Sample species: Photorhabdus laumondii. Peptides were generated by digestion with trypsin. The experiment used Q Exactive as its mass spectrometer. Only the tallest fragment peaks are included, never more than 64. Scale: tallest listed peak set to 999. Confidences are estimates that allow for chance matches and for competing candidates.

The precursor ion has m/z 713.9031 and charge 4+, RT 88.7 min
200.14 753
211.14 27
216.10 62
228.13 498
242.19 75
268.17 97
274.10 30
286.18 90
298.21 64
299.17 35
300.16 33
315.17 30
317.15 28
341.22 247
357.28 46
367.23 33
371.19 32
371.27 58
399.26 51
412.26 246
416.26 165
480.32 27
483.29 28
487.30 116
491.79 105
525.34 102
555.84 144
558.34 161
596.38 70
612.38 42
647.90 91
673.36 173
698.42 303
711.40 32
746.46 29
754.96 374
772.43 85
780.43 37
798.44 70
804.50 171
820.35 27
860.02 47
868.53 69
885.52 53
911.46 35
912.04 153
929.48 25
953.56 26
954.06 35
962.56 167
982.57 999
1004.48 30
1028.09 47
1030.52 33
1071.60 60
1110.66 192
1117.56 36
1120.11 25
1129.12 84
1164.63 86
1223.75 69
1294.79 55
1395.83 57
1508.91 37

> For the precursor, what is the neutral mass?
The value is 2851.583 Da, the product of (m/z − 1.00728) and 4.

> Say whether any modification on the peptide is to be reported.
None.

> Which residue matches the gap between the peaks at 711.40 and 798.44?
With a residue mass of 87.03, serine (S) matches the gap of 87.04.

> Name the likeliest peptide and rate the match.
NIIALADSMTSQVLTAIKPLVDAAGIAR
Match probability: 0.99

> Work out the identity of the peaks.
a2 200.14; internal-PL 211.14; internal-SQ 216.10; b2 228.13; internal-IK 242.19; internal-LTA-H2O 268.17; internal-ADS 274.10; internal-LTA 286.18; internal-IIA 298.21; internal-LAD 300.16; internal-SQV 315.17; internal-TSQ 317.15; b3 341.22; internal-ALAD 371.19; internal-LTAI 399.26; b4 412.26; y4 416.26; y5 487.30; y10^2+ 491.79; b5 525.34; y11^2+ 555.84; y6 558.34; b6 596.38; y12^2+ 612.38; y13^2+ 647.90; y7 673.36; y14^2+ 698.42; b7 711.40; y15^2+ 754.96; y8 772.43; b8-H2O 780.43; b8 798.44; y16^2+ 804.50; y17-NH3^2+ 860.02; y17^2+ 868.53; y9 885.52; b9-H2O 911.46; y18^2+ 912.04; b9 929.48; y19-H2O^2+ 953.56; y19-NH3^2+ 954.06; y19^2+ 962.56; y10 982.57; y20^2+ 1028.09; b10 1030.52; y21^2+ 1071.60; y11 1110.66; b11 1117.56; y22-H2O^2+ 1120.11; y22^2+ 1129.12; y23^2+ 1164.63; y12 1223.75; y13 1294.79; y14 1395.83; y15 1508.91

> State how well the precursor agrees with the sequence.
m/z (calc) = 713.9033; error = -0.3 ppm.

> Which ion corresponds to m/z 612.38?
That's y12^2+ at m/z 612.38, in other words the last 12 residues (IKPLVDAAGIAR), charge 2+.

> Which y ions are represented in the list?
y4, y5, y6, y7, y8, y9, y10, y11, y12, y13, y14, y15, y16, y17, y18, y19, y20, y21, y22 and y23.